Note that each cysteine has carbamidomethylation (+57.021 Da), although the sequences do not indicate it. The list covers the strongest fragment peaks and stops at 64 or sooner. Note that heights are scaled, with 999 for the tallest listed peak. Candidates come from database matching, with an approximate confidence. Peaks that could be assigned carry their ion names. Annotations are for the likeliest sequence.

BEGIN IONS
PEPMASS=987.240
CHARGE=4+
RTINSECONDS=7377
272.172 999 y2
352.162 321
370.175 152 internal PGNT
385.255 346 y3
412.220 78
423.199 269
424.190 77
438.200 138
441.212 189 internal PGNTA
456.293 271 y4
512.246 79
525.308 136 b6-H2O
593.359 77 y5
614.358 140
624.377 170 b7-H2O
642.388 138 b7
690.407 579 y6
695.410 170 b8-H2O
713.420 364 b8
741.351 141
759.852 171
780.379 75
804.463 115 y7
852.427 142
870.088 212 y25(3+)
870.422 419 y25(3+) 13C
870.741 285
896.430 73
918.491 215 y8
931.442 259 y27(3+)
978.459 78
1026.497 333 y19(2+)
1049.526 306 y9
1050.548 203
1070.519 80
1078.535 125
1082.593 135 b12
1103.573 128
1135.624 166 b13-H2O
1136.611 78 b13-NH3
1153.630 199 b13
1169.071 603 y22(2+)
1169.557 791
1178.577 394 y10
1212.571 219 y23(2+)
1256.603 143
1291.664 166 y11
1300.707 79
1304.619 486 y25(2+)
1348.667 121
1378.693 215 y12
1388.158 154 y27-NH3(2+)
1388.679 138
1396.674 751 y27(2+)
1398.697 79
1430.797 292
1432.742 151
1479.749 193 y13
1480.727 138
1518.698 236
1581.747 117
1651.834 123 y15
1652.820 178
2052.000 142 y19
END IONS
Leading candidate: IVVGSSVAPGNTAPSPSSPTSPTSDATTSLEMNNPHAIPR at M+1
Reliability: fairly confident
Alternatives: none found
Modified residues: none | Molecular formula: C166H270N48O61S | Share of listed intensity explained: 65% | From protein: Protein numb homolog (NUMB, P49757) | Measured neutral mass: 3944.931 Da (M+1 peak) | Order not fixed by the main ion series: I1-V7, P9-T12, P14-S15, P16-S17, P19-S21, P22-D25, A26-T27, P39-R40

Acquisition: Sample from Homo sapiens. Sample conditions: strain: OVISE; material: cultured cells; genotype: ARID1A mutant with tet-inducible wild-type ARID1A; treatment: doxycycline (ARID1A induction); dose: 1 µg/ml; time: 96 h; medium: RPMI 1640 with 10% fetal calf serum. Enzyme used for proteolysis: trypsin. Fragmentation by HCD.